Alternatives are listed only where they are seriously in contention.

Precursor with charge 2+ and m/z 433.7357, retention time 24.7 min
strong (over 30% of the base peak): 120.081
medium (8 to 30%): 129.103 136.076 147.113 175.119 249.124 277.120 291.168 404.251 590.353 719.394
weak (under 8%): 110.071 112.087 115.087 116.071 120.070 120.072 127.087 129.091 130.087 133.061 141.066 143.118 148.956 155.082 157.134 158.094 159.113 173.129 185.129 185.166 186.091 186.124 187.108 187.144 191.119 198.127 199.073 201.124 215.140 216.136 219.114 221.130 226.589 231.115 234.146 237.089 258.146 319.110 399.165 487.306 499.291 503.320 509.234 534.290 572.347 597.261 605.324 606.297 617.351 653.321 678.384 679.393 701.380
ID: FESVLGSK
ID confidence: near certain
Mods: none | Formula: C39H63N9O13 | Precursor mass error: +2.7 ppm | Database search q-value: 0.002 | Precursor neutral mass: 865.457 Da
Fragment matches: 120.08 is imm(F) | 249.12 is a2 | 590.35 is y6 | 129.10 is y1-H2O | 147.11 is y1 | 719.39 is y7 | 404.25 is y4 | 291.17 is y3 | 277.12 is b2 | 130.09 is y1-NH3 | 159.11 is internal SV-CO | 701.38 is y7-H2O | 234.15 is y2 | 187.11 is internal SV | 503.32 is y5 | 258.15 is internal LGS | 216.14 is y2-H2O | 572.35 is y6-H2O

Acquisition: Source organism: Arabidopsis thaliana. Sample conditions: strain: Col-0; genotype: wild type; treatment: 15N metabolic labelling. Digested with trypsin. The spectra come from Orbitrap Exploris 240, and fragmentation was by HCD.